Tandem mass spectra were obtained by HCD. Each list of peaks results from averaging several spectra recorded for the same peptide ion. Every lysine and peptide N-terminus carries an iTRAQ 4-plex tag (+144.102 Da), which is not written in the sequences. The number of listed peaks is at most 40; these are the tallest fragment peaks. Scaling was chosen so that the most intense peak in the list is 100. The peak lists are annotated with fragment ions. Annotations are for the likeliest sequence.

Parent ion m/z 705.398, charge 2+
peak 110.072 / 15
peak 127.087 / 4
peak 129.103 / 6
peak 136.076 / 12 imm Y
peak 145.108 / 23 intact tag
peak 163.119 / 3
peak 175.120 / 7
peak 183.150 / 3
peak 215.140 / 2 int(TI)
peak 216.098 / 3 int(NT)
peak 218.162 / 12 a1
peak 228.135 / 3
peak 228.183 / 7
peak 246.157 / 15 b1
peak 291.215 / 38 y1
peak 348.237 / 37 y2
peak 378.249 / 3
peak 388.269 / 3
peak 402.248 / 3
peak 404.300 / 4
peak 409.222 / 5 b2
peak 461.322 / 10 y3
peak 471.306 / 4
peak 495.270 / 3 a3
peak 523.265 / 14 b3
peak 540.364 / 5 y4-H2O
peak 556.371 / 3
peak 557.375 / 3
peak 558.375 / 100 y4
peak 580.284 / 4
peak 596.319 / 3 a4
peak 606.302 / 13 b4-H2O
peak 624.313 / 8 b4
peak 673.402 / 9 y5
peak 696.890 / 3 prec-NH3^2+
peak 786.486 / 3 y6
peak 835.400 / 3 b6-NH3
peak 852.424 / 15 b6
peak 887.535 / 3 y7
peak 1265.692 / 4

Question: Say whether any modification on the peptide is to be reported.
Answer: None to report.

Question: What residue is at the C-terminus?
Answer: K (lysine).

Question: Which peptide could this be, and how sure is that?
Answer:
* TYNTIDPLGK (prob. 99%)

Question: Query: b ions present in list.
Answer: b1, b2, b3, b4 and b6.

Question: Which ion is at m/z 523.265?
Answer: m/z 523.265 = b3; the first 3 residues (TYN), charge 1+.

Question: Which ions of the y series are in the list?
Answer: y1, y2, y3, y4, y5, y6 and y7.